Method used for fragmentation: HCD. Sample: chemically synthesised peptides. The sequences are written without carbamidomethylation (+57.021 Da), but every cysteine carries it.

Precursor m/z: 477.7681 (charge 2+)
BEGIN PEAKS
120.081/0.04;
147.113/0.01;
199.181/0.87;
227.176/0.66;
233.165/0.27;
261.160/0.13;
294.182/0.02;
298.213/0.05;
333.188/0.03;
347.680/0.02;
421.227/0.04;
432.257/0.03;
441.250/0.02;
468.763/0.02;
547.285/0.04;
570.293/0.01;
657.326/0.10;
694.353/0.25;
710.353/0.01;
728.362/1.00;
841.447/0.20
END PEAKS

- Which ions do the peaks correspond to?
  imm(F) 120.081 | y(1) 147.113 | a(2) 199.181 | b(2) 227.176 | y(2) 294.182 | b(3) 298.213 | y(7) 2+ 421.227 | y(3) 441.250 | precursor-H2O 2+ 468.763 | y(4) 570.293 | y(5) 657.326 | y(6)-H2O 710.353 | y(6) 728.362 | y(7) 841.447

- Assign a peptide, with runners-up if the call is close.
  {"ILASEFFK": "99%"}
Probable second peptide in the scan: FIFDVGTR (2+), giving b(2) 261.160 | y(3) 333.188 | y(4) 432.257 | y(5) 547.285 | y(6) 694.353